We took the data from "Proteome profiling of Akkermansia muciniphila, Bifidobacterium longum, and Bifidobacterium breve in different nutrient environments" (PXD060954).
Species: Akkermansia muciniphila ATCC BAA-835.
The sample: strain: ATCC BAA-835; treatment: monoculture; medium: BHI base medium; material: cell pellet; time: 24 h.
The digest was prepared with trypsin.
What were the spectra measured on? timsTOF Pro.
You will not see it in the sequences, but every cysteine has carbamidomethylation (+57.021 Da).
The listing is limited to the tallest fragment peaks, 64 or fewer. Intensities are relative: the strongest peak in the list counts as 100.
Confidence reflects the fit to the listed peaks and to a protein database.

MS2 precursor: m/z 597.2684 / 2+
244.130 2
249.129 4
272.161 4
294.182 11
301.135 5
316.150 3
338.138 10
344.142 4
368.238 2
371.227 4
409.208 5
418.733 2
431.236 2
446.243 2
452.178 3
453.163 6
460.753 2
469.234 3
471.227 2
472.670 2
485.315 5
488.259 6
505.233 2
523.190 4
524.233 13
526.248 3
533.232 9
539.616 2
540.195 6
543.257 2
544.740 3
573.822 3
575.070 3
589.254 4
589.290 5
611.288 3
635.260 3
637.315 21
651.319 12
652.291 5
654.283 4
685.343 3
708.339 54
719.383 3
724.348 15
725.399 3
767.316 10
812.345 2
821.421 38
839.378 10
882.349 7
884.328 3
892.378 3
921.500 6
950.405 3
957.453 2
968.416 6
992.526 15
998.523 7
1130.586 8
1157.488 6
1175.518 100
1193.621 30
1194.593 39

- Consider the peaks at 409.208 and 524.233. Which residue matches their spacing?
  Taking the difference yields 115.025, in agreement with aspartate (D), residue mass 115.027.

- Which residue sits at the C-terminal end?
  The residue is lysine (K).

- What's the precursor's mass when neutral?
  By the relation M = (m/z − 1.00728) × 2, M is 1192.522 Da.

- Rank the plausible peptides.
  #1 QPEDSLDDFK, high

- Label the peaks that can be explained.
  y(2) 294.182
y(3) 409.208
y(4) 524.233
y(5) 637.315
y(6) 724.348
y(7) 839.378
y(8) 968.416
y(9)++ 533.232
y(8)-H2O 950.405
b(3)-NH3 338.138
b(4)-H2O 452.178
b(4)-NH3 453.163
b(5)-NH3 540.195
b(6)-H2O 652.291
b(7)-H2O 767.316
b(8)-H2O 882.349
int(DSL) 316.150
int(LDD) 344.142
Apparently also in the isolation window: TVAVIGYGAQGR [z=2] - b(3) 272.161, b(4) 371.227, y(4) 431.236, y(5) 488.259, y(6) 651.319, y(7) 708.339, y(8) 821.421